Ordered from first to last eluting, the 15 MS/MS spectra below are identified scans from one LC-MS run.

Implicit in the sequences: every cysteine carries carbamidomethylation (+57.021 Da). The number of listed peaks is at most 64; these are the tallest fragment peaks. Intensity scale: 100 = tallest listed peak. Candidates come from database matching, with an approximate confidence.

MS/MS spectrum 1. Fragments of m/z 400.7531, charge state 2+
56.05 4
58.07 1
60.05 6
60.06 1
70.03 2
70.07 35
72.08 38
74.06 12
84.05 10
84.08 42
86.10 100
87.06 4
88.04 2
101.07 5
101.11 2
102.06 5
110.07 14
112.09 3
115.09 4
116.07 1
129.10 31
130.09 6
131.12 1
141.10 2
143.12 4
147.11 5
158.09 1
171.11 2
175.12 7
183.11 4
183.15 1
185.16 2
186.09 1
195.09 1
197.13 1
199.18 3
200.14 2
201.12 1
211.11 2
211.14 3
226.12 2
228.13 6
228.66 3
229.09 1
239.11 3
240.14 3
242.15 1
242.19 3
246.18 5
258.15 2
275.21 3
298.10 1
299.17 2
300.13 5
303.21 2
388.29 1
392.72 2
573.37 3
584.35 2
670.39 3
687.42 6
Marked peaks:
* 84.08 = imm K-17
* 86.10 = imm L/I
* 87.06 = imm N
* 101.11 = imm K
* 129.10 = y1-18
* 130.09 = y1-17
* 147.11 = y1
* 200.14 = a2
* 211.11 = b2-17
* 228.13 = b2
* 275.21 = y2
* 299.17 = NAL internal
* 300.13 = NNA internal
* 388.29 = y3
* 573.37 = y5
* 670.39 = y6-17
* 687.42 = y6
Potential peptides:
#1 LNNALKK | near certain, 98%
Chemical formula: C35H65N11O10 | Bonds covered: 5 of 6

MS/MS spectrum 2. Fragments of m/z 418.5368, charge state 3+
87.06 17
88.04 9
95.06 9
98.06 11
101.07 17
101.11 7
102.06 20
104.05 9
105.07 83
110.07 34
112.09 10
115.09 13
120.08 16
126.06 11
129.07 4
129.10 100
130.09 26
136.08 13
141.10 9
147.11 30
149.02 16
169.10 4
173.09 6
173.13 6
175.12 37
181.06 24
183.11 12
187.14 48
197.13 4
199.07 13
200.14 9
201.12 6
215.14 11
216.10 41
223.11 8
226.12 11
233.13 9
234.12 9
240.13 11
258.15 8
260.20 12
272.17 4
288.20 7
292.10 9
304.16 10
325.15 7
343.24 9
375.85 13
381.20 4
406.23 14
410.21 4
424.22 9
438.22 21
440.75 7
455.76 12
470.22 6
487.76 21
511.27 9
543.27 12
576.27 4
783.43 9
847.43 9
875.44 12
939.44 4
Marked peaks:
* 87.06 = imm N
* 88.04 = imm D
* 101.07 = imm Q
* 101.11 = imm K
* 104.05 = imm M
* 112.09 = imm R-17
* 129.10 = y1-18
* 130.09 = y1-17
* 147.11 = y1
* 199.07 = b2-17
* 216.10 = b2
* 260.20 = y2
* 343.24 = y3-64
* 438.22 = y7-64^2
* 470.22 = y7^2
* 875.44 = y7-64
* 939.44 = y7
Potential peptides:
#1 SQVNM(+15.99)RDM(+15.99)LK | very likely, 90%
Chemical formula: C49H88N16O18S2 | Bonds covered: 4 of 9

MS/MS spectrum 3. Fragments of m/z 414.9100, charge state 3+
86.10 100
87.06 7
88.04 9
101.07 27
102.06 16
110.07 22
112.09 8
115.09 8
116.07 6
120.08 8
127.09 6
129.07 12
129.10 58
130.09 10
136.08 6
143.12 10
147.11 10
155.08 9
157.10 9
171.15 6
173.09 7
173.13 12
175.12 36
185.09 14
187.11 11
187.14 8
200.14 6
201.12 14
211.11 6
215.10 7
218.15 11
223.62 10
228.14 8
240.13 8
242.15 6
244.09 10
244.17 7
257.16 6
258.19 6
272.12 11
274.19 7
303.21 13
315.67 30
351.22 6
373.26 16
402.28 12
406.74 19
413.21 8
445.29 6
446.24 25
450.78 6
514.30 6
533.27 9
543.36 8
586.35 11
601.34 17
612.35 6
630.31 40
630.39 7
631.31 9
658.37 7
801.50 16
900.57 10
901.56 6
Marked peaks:
* 88.04 = imm D
* 101.07 = a2
* 102.06 = imm E
* 112.09 = imm R-17
* 129.07 = b2
* 129.10 = y1-18
* 130.09 = y1-17
* 147.11 = y1
* 200.14 = y2-18
* 201.12 = y2-17
* 218.15 = y2
* 244.09 = b3
* 450.78 = y8^2
* 586.35 = y11^2
* 801.50 = y7
* 900.57 = y8
Potential peptides:
#1 AGDVVAVREKAK | near certain, 99%
Chemical formula: C53H95N17O17 | Bonds covered: 7 of 11

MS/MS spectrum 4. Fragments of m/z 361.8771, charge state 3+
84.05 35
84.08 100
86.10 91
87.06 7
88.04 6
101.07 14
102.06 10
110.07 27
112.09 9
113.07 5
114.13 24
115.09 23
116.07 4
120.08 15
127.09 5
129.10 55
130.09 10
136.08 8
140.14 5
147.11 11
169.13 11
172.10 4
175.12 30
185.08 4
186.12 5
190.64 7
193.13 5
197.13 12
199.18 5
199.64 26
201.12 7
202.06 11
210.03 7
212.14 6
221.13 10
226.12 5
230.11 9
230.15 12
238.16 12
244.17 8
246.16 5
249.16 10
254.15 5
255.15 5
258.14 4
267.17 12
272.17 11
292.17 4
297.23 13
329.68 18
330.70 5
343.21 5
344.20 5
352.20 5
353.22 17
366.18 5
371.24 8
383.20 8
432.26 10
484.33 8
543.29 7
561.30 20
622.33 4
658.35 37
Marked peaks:
* 84.05 = imm E-18
* 84.08 = imm K-17
* 102.06 = imm E
* 112.09 = imm R-17
* 212.14 = b2-18
* 230.15 = b2
* 258.14 = y3-18
* 329.68 = y6^2
* 432.26 = y4
* 543.29 = y5-18
* 561.30 = y5
* 658.35 = y6
Potential peptides:
#1 TKPVPERVTG | very likely, 90%
Chemical formula: C47H82N14O15 | Bonds covered: 4 of 9

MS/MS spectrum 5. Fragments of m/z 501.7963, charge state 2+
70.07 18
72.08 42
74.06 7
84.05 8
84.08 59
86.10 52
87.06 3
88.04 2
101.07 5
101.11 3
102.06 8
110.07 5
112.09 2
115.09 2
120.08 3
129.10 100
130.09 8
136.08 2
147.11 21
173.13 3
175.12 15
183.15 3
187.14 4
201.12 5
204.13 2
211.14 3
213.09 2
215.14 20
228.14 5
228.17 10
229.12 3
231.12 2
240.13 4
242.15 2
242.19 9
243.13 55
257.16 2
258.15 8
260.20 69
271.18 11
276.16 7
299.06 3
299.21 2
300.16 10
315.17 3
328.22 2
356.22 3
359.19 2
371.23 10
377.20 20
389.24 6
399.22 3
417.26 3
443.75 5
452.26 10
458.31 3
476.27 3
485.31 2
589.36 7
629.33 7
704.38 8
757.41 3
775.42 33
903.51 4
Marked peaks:
* 72.08 = imm V
* 74.06 = imm T
* 84.05 = imm E-18
* 84.08 = imm K-17
* 86.10 = imm L/I
* 88.04 = imm D
* 101.11 = imm K
* 102.06 = imm E
* 129.10 = y1-18
* 130.09 = y1-17
* 147.11 = y1
* 211.14 = b2-17
* 228.17 = b2
* 258.15 = y2-18
* 276.16 = y2
* 299.21 = b3
* 300.16 = ADL internal
* 315.17 = KAD internal
* 359.19 = y3-18
* 377.20 = y3
* 399.22 = ADLV internal
* 443.75 = y8-17^2
* 452.26 = y8^2
* 476.27 = y4
* 589.36 = y5
* 704.38 = y6
* 757.41 = y7-18
* 775.42 = y7
* 903.51 = y8
Potential peptides:
#1 VKADLVTEK | near certain, 99%
Chemical formula: C44H79N11O15 | Bonds covered: 8 of 8

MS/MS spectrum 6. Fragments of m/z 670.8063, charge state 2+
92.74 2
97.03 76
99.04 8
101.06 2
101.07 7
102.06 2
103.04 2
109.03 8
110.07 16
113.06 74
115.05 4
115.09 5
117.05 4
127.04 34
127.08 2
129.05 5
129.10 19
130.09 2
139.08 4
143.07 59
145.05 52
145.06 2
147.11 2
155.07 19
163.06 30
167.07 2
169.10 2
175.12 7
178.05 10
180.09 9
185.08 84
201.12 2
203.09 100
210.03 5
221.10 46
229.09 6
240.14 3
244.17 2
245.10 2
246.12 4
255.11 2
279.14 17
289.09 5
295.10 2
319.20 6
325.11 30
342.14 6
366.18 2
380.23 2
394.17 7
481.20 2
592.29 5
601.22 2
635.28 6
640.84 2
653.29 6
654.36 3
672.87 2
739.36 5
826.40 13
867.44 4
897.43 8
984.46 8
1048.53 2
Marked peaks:
* 101.07 = imm Q
* 102.06 = imm E
* 115.05 = b2
* 129.10 = y1-18
* 130.09 = y1-17
* 147.11 = y1
* 201.12 = y2-17
* 229.09 = b4
* 319.20 = y3
* 592.29 = y6
* 739.36 = y7
* 826.40 = y8
* 897.43 = y9
* 984.46 = y10
Potential peptides:
#1 GGGGQSASFSGETAK | very likely, 90%
Chemical formula: C54H85N17O23 | Bonds covered: 9 of 14

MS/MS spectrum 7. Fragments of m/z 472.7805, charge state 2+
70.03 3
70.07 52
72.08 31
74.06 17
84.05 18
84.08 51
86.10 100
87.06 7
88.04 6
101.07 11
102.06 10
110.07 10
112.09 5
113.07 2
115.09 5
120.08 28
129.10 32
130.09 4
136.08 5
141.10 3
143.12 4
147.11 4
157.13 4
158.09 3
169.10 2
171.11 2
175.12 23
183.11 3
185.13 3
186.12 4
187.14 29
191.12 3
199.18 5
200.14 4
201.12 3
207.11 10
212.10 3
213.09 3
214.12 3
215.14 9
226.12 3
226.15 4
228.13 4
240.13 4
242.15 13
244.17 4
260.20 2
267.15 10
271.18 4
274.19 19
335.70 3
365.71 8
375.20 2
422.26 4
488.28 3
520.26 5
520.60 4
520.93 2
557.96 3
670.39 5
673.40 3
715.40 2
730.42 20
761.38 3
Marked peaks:
* 74.06 = a1
* 84.05 = imm E-18
* 84.08 = imm K-17
* 86.10 = imm L/I
* 102.06 = imm E
* 112.09 = imm R-17
* 158.09 = y1-17
* 175.12 = y1
* 187.14 = a2
* 215.14 = b2
* 228.13 = LGG internal
* 244.17 = a3
* 365.71 = y7^2
* 375.20 = y3
* 422.26 = y8^2
* 488.28 = y4
* 673.40 = y6
* 730.42 = y7
Potential peptides:
#1 TLGGKLAER | near certain, 99%
Chemical formula: C40H73N13O13 | Bonds covered: 6 of 8

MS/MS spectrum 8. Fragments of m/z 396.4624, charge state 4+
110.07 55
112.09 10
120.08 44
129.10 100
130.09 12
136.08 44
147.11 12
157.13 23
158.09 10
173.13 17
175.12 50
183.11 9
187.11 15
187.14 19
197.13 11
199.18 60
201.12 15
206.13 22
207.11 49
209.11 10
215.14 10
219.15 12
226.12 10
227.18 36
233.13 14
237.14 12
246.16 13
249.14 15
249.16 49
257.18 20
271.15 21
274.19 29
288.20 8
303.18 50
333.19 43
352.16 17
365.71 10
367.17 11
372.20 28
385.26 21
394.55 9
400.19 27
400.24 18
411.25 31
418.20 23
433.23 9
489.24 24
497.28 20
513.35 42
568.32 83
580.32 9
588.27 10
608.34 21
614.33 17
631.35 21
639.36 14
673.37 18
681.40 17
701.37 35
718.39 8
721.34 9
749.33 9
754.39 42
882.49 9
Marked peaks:
* 110.07 = imm H
* 112.09 = imm R-17
* 158.09 = y1-17
* 175.12 = y1
* 206.13 = y3^2
* 271.15 = b3
* 274.19 = y2
* 411.25 = y3
* 433.23 = y7-17^2
* 588.27 = b6
* 639.36 = y5
* 673.37 = a7
* 701.37 = b7
* 754.39 = y6
* 882.49 = y7
Potential peptides:
#1 RGGETSLKDEVHVR | near certain, 99%
Chemical formula: C65H111N23O23 | Bonds covered: 8 of 13

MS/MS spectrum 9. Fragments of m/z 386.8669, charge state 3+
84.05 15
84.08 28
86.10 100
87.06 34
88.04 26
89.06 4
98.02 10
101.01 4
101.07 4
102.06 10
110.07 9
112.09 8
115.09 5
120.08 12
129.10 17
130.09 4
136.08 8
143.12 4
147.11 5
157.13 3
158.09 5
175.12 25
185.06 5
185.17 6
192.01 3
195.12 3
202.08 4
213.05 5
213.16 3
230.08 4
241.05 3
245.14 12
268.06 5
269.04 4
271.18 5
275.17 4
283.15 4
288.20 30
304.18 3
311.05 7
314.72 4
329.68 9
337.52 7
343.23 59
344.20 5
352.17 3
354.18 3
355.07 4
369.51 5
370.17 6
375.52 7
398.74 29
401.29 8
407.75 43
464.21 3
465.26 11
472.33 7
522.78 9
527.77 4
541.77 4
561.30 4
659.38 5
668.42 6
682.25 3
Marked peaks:
* 84.05 = imm E-18
* 86.10 = imm L/I
* 87.06 = a1
* 88.04 = imm D
* 102.06 = imm E
* 112.09 = imm R-17
* 158.09 = y1-17
* 175.12 = y1
* 202.08 = a2
* 213.05 = b2-17
* 230.08 = b2
* 271.18 = y2-17
* 288.20 = y2
* 314.72 = y5^2
* 343.23 = y6^2
* 398.74 = y7-18^2
* 401.29 = y3
* 407.75 = y7^2
* 465.26 = y8^2
* 472.33 = y4
* 522.78 = y9^2
* 668.42 = y6-17
Potential peptides:
#1 NDDEGRALLR | near certain, 99%
Chemical formula: C46H79N17O18 | Bonds covered: 9 of 9

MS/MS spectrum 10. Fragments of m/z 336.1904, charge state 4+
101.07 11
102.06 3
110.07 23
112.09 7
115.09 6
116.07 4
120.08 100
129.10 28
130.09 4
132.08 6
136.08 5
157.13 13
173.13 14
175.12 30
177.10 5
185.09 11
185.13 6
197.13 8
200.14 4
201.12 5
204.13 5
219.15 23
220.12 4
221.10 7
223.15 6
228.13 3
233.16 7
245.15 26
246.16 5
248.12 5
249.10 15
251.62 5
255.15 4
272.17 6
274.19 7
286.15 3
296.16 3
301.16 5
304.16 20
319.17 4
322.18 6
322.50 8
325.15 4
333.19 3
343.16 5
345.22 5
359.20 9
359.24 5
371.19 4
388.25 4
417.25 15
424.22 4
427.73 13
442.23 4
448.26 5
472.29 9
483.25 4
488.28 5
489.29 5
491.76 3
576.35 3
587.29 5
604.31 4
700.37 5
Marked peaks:
* 101.07 = imm Q
* 110.07 = imm H
* 112.09 = imm R-17
* 120.08 = imm F
* 130.09 = y3^3
* 175.12 = y1
* 200.14 = VQ-28 internal
* 228.13 = VQ internal
* 233.16 = a2
* 245.15 = y4^2
* 359.20 = y6^2
* 427.73 = y7^2
* 483.25 = y8-17^2
* 488.28 = b4
* 489.29 = y4
* 491.76 = y8^2
* 587.29 = y5-17
* 604.31 = y5
* 700.37 = y6-17
Potential peptides:
#1 IFVQHIDTGRR | near certain, 99%
Chemical formula: C59H96N20O16 | Bonds covered: 7 of 10

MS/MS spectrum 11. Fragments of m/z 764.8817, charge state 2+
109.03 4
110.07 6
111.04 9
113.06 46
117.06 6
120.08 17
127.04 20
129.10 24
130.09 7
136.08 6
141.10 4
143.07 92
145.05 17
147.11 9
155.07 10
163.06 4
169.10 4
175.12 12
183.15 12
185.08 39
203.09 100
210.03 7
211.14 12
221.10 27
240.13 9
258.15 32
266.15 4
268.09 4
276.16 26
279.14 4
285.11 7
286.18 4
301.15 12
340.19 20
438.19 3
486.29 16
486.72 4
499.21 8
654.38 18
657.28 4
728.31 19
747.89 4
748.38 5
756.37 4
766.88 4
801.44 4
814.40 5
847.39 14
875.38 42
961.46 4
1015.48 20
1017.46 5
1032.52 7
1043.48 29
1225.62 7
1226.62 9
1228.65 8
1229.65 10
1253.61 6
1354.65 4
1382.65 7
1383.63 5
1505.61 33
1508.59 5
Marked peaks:
* 120.08 = imm F
* 169.10 = b2-17
* 175.12 = y1
* 301.15 = b3
* 756.37 = precursor-17^2
* 814.40 = y7
* 961.46 = y8
* 1015.48 = y9-17
* 1032.52 = y9
* 1228.65 = y11
* 1229.65 = y11+i
* 1354.65 = b13
* 1382.65 = y13-18
* 1383.63 = y13-17
Potential peptides:
#1 KGDPVAFAVDEQPR | very likely, 90%
Chemical formula: C67H105N19O22 | Bonds covered: 5 of 13

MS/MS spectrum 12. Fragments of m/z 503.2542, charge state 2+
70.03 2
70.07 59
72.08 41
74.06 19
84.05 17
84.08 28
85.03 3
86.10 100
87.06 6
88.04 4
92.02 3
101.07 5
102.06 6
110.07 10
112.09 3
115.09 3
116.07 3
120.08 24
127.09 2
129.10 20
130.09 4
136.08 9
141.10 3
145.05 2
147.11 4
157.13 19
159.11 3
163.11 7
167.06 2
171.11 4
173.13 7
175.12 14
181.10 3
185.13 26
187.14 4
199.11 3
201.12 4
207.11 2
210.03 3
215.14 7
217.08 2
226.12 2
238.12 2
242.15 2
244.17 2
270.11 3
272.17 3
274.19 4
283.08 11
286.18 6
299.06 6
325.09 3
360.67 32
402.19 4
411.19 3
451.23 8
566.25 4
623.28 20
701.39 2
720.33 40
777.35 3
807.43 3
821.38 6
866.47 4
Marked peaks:
* 70.07 = imm P
* 74.06 = imm T
* 84.05 = imm E-18
* 86.10 = imm L/I
* 88.04 = imm D
* 102.06 = imm E
* 112.09 = imm R-17
* 120.08 = imm F
* 157.13 = a2
* 171.11 = TP-28 internal
* 175.12 = y1
* 181.10 = TP-18 internal
* 185.13 = b2
* 187.14 = LT-28 internal
* 199.11 = TP internal
* 215.14 = LT internal
* 270.11 = PGD internal
* 286.18 = b3
* 360.67 = y6^2
* 402.19 = y7-18^2
* 411.19 = y7^2
* 451.23 = y3
* 566.25 = y4
* 623.28 = y5
* 720.33 = y6
* 821.38 = y7
Potential peptides:
#1 ALTPGDFER | near certain, 99%
Chemical formula: C44H68N12O15 | Bonds covered: 6 of 8

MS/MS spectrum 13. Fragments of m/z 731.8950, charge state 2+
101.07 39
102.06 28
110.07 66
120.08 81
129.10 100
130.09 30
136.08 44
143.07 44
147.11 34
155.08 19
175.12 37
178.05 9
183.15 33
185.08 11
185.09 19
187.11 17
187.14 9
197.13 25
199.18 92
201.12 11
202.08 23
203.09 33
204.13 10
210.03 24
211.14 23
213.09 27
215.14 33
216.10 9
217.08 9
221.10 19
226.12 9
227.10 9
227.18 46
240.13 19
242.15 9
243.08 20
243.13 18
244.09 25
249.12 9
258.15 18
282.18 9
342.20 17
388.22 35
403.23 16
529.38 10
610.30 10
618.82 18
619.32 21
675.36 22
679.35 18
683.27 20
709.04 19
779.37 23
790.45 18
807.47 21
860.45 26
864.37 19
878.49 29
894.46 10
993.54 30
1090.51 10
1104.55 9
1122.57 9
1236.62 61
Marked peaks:
* 101.07 = imm Q
* 129.10 = y1-18
* 130.09 = y1-17
* 136.08 = imm Y
* 147.11 = y1
* 199.18 = a2
* 227.18 = b2
* 342.20 = b3
* 529.38 = y4
* 610.30 = y10-17^2
* 618.82 = y10^2
* 619.32 = y10^2+i
* 675.36 = y11^2
* 790.45 = y6-17
* 807.47 = y6
* 993.54 = y8
* 1090.51 = b9
* 1236.62 = y10
Potential peptides:
#1 LLDQDAYDRLIK | near certain, 99%
Chemical formula: C65H107N17O21 | Bonds covered: 8 of 11

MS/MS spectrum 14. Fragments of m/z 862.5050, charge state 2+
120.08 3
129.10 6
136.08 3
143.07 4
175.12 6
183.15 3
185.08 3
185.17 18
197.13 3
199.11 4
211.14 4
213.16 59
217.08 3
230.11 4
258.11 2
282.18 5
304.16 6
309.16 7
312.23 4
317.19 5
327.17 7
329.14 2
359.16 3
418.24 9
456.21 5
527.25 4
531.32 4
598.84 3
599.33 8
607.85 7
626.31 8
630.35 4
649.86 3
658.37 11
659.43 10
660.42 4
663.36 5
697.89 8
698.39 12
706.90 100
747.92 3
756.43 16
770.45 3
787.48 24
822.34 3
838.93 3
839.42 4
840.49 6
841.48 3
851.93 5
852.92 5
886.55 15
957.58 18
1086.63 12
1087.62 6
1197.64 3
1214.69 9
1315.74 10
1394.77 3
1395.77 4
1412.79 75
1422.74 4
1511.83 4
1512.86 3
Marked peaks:
* 175.12 = y1
* 185.17 = a2
* 197.13 = VP internal
* 199.11 = PT internal
* 213.16 = b2
* 230.11 = TQ internal
* 258.11 = QE internal
* 309.16 = PTQ-18 internal
* 312.23 = b3
* 317.19 = y3
* 327.17 = PTQ internal
* 329.14 = QEA internal
* 359.16 = TQE internal
* 418.24 = y4
* 456.21 = PTQE internal
* 527.25 = PTQEA internal
* 531.32 = y5
* 598.84 = y11-18^2
* 599.33 = y11-17^2
* 607.85 = y11^2
* 626.31 = PTQEAV internal
* 649.86 = y12-17^2
* 658.37 = y12^2
* 697.89 = y13-18^2
* 698.39 = y13-17^2
* 706.90 = y13^2
* 747.92 = y14-17^2
* 756.43 = y14^2
* 770.45 = y7-17
* 787.48 = y7
* 886.55 = y8
* 957.58 = y9
* 1086.63 = y10
* 1214.69 = y11
* 1315.74 = y12
* 1394.77 = y13-18
* 1395.77 = y13-17
* 1412.79 = y13
Potential peptides:
#1 VLVPTQEAVQKLTAAR | near certain, 99%
Chemical formula: C76H134N22O23 | Bonds covered: 12 of 15

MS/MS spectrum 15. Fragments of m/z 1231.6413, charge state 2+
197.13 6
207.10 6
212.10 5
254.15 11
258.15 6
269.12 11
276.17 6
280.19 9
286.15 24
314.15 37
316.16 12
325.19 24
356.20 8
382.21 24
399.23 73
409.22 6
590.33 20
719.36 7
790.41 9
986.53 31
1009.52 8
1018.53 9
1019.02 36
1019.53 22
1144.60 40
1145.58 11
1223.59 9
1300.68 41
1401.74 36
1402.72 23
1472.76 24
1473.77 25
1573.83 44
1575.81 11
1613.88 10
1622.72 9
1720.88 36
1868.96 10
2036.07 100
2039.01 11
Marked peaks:
* 197.13 = PV internal
* 258.15 = KE internal
* 276.17 = y2
* 286.15 = a5
* 314.15 = b5
* 316.16 = PAF internal
* 409.22 = b6-18
* 590.33 = y5
* 719.36 = y6
* 790.41 = y7
* 986.53 = y9
* 1009.52 = y20-18^2
* 1018.53 = y20^2
* 1144.60 = y11
* 1300.68 = y13
* 1401.74 = y14
* 1472.76 = y15
* 1473.77 = y15+i
* 1573.83 = y16
* 1720.88 = y17
* 2036.07 = y20
Potential peptides:
#1 AGGAGIPAFFTATGVGTPVAEGKETR | near certain, 99%
Chemical formula: C109H172N30O35 | Bonds covered: 13 of 25

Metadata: Digestion of the proteins employed trypsin. Instrument: Q Exactive HF; fragmentation: HCD.